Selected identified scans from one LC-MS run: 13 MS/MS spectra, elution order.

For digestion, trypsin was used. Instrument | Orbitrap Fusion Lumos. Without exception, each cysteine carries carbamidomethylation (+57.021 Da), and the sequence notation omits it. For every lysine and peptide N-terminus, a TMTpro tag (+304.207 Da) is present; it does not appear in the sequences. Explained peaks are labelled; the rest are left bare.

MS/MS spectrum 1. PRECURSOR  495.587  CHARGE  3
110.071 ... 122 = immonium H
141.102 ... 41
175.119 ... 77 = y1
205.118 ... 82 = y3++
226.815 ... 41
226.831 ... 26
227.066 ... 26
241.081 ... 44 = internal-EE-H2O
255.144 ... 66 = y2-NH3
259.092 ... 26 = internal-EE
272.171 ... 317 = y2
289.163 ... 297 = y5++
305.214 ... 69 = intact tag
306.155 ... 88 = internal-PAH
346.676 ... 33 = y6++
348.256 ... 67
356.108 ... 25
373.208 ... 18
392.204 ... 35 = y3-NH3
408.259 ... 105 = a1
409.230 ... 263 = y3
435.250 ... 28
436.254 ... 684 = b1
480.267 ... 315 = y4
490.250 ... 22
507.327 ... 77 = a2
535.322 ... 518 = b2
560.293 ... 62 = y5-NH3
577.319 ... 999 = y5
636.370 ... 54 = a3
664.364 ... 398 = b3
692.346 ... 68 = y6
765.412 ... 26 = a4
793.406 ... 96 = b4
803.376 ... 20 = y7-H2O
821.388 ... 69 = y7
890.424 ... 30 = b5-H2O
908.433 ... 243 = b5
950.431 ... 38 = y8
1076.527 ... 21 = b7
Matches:
#1 MVEEDPAHPR, 0.99
Chemical formula: C57[13C]7H102N16[15N]2O20S | Backbone bonds with an ion: 9 of 9 | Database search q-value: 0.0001

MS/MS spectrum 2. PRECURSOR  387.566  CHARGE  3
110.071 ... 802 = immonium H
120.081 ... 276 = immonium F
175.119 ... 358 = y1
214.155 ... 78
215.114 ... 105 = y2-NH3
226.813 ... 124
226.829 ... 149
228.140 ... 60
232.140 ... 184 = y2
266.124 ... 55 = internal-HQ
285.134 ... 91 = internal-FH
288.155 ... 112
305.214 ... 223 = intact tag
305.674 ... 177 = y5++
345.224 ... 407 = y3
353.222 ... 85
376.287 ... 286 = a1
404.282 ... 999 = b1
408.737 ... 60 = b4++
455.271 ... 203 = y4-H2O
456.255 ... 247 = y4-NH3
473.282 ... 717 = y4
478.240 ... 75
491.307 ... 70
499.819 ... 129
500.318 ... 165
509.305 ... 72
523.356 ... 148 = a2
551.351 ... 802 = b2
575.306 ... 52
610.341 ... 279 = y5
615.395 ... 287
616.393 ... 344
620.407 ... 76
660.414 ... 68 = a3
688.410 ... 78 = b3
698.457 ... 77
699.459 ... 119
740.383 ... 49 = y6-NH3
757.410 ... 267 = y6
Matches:
#1 VFHQLGR, 0.99
Chemical formula: C47[13C]7H86N14[15N]2O12 | Backbone bonds with an ion: 6 of 6 | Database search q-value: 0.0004

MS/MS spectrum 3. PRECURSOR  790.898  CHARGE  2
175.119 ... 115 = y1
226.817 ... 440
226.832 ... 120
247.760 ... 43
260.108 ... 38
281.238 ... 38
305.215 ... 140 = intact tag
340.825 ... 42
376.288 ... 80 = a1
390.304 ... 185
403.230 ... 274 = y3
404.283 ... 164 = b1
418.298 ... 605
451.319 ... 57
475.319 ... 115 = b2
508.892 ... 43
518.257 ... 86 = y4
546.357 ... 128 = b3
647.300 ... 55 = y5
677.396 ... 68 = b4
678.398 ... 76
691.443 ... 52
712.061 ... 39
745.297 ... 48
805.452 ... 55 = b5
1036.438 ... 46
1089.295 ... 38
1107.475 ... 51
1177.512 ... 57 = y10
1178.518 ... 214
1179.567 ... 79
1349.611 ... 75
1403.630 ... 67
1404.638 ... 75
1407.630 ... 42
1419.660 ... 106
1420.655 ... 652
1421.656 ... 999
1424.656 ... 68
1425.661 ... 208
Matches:
#1 VAAMQEEDVER, 0.99
Chemical formula: C59[13C]7H110N16[15N]2O24S | Backbone bonds with an ion: 9 of 10 | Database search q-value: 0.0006

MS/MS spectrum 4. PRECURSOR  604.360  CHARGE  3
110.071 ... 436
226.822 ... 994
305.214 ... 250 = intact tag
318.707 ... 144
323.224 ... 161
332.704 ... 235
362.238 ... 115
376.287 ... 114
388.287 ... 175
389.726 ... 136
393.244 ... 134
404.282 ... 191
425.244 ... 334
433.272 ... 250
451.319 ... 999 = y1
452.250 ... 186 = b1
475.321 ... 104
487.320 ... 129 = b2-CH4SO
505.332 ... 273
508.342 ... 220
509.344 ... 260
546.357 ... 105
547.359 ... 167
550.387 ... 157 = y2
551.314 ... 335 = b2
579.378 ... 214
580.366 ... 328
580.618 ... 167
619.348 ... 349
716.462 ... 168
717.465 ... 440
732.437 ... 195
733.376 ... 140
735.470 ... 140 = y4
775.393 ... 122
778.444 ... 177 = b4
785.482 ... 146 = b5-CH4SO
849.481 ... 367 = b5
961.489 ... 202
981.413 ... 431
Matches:
#1 M[Oxidation]VINALNANVK, 0.99
Chemical formula: C67[13C]14H141N17[15N]4O22S | Backbone bonds with an ion: 7 of 10 | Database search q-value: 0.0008

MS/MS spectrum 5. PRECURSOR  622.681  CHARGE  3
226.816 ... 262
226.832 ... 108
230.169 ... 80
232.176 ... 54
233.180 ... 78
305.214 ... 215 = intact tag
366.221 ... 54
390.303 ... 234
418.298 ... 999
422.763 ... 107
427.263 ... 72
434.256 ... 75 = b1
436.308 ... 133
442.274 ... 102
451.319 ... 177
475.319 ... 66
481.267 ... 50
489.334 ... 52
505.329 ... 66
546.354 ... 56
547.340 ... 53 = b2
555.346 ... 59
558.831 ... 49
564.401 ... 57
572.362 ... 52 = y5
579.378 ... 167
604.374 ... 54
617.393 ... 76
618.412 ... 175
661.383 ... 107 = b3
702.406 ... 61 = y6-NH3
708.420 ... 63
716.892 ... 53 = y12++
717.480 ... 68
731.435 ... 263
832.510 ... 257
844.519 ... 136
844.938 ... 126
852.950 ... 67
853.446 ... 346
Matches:
#1 ELNAQTWFAGLRR, 0.90
Chemical formula: C78[13C]7H133N23[15N]2O22 | Backbone bonds with an ion: 4 of 12 | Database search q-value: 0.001

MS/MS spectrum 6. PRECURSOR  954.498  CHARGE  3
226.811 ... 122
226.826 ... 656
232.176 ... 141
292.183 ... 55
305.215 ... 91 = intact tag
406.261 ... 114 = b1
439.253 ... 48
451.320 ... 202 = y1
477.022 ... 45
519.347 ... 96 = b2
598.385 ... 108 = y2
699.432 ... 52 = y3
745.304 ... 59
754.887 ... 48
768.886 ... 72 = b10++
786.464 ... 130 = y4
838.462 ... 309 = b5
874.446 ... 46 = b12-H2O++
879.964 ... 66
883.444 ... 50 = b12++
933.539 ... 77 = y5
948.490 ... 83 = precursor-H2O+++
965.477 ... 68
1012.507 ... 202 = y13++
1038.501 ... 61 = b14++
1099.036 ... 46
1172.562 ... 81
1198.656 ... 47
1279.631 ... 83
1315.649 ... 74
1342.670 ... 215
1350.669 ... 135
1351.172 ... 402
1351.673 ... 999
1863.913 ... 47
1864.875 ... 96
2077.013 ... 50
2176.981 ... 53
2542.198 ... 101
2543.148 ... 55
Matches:
#1 TLFGDHERFEQTYFSTFK, 0.99
Chemical formula: C121[13C]14H195N27[15N]4O37 | Backbone bonds with an ion: 10 of 17 | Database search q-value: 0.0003

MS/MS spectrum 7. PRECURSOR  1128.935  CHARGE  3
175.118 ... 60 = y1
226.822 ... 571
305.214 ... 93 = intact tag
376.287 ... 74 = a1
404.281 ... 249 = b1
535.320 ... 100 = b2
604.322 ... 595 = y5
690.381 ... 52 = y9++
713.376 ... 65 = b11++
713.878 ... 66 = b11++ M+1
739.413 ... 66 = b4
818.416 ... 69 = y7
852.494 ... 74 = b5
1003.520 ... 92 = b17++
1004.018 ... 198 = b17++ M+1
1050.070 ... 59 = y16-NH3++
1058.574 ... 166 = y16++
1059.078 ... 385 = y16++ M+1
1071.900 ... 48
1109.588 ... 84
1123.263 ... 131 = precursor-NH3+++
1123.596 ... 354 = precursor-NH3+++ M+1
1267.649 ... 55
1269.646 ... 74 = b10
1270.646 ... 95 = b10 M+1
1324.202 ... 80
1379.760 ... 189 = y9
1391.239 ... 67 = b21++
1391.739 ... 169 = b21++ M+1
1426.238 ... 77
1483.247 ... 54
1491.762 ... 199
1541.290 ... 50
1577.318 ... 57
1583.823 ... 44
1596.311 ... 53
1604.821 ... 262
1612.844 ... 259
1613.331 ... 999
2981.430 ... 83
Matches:
#1 VMGFIGGTSDRPAPISDKEVDAIMNR, 0.90
Chemical formula: C134[13C]14H244N36[15N]4O45S2 | Backbone bonds with an ion: 10 of 25 | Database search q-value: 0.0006

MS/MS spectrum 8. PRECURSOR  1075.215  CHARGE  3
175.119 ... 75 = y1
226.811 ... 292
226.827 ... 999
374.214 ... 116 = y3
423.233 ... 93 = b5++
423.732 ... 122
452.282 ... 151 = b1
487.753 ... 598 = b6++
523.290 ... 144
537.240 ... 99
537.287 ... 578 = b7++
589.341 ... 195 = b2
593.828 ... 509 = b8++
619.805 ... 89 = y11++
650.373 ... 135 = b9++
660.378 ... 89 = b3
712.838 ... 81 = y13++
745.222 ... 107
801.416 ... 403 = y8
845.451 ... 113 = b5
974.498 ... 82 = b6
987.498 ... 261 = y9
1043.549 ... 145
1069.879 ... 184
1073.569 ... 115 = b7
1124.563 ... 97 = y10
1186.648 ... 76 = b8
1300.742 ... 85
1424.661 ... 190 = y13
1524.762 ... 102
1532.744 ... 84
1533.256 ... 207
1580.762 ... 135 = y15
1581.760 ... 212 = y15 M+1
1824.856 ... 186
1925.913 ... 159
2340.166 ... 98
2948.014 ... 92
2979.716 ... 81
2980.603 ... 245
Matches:
#1 FHAGQEVLLTGWGVGENHWGGLAEQAR, 0.99
Chemical formula: C139[13C]7H216N40[15N]2O41 | Backbone bonds with an ion: 16 of 26 | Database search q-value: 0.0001

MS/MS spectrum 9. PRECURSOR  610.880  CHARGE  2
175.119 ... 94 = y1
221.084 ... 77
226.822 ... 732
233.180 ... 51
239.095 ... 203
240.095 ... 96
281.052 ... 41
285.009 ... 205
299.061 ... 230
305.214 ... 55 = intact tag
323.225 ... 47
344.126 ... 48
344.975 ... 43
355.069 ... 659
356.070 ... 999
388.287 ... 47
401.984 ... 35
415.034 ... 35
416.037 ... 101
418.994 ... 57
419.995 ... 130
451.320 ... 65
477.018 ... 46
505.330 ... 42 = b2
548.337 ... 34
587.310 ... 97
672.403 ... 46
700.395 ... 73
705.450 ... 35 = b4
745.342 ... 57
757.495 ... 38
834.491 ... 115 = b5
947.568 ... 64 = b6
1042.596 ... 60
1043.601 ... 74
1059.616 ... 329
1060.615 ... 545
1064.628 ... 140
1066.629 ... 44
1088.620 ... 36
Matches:
#1 SILSELVR, 0.90
Chemical formula: C48[13C]7H98N12[15N]2O16 | Backbone bonds with an ion: 5 of 7 | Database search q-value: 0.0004

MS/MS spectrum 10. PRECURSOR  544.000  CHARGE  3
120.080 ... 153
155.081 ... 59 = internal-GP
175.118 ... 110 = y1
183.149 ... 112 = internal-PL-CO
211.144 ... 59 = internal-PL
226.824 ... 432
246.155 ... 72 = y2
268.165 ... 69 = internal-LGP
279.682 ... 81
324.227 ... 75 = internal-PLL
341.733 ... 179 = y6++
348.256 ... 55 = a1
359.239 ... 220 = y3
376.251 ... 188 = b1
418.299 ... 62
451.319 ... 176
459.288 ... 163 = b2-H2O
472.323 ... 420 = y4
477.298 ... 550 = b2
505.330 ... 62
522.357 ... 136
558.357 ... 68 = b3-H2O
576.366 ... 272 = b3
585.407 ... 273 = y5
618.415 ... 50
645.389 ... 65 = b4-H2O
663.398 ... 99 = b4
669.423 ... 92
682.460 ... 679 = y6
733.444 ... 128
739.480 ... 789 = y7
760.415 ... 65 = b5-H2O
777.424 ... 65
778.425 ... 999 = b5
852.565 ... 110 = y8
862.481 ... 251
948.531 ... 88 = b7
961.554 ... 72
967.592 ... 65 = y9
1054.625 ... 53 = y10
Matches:
#1 ATVSDLGPLLLAR, 0.99
Chemical formula: C67[13C]7H129N17[15N]2O21 | Backbone bonds with an ion: 12 of 12 | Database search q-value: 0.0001

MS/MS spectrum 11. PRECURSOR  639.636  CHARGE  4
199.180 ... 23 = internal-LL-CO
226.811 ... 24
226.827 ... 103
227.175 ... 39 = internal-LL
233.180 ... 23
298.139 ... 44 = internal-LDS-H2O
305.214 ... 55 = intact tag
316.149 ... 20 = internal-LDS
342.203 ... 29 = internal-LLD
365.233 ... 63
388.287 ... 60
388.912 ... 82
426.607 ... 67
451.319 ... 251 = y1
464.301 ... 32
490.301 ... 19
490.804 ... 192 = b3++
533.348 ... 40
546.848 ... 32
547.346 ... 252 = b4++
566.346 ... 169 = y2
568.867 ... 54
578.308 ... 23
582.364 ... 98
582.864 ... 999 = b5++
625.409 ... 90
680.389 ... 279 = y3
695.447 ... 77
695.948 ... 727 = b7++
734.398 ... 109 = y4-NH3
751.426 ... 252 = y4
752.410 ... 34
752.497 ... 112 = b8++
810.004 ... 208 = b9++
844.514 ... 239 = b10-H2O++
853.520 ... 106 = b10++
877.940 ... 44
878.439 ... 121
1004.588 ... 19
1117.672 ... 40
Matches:
#1 EKNLALLLDSVANDK, 0.99
Chemical formula: C95[13C]21H198N22[15N]6O34 | Backbone bonds with an ion: 11 of 14 | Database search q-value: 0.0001

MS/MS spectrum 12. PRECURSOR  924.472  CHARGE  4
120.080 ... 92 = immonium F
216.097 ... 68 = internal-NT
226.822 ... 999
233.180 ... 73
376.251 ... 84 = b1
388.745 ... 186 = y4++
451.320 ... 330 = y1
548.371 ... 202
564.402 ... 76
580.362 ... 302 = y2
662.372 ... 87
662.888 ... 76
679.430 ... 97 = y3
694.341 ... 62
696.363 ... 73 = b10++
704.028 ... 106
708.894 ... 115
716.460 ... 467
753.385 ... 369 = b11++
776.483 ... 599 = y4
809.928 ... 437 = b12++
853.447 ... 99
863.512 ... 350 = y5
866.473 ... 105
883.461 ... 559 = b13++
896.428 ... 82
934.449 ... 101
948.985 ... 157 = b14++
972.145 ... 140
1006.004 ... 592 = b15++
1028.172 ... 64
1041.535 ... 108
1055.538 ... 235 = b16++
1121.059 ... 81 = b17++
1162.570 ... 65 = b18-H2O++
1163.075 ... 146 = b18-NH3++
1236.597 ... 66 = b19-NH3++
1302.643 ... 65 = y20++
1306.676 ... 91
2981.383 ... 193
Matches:
#1 APGRYELQGDNIFMNVMTFNTQSPVEK, 0.99
Chemical formula: C151[13C]14H258N38[15N]4O49S2 | Backbone bonds with an ion: 15 of 26 | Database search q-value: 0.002

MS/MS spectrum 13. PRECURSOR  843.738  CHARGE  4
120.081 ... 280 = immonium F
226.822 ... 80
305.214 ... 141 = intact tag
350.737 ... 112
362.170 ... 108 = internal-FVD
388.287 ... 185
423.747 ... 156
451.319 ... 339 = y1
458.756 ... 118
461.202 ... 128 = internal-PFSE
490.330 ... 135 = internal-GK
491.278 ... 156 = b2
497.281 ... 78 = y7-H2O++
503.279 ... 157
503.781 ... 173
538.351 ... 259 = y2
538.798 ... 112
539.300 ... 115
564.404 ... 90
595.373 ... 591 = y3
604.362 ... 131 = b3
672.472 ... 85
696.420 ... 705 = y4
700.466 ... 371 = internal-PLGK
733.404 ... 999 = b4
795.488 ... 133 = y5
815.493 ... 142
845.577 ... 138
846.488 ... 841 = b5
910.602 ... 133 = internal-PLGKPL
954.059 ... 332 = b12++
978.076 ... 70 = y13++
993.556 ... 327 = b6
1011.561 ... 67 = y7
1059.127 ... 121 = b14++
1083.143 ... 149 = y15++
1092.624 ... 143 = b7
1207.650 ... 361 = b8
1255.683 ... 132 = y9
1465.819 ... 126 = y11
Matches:
#1 ADLEIFVDPLGKPLPFSEVTGSK, 0.99
Chemical formula: C138[13C]21H254N28[15N]6O44 | Backbone bonds with an ion: 16 of 22 | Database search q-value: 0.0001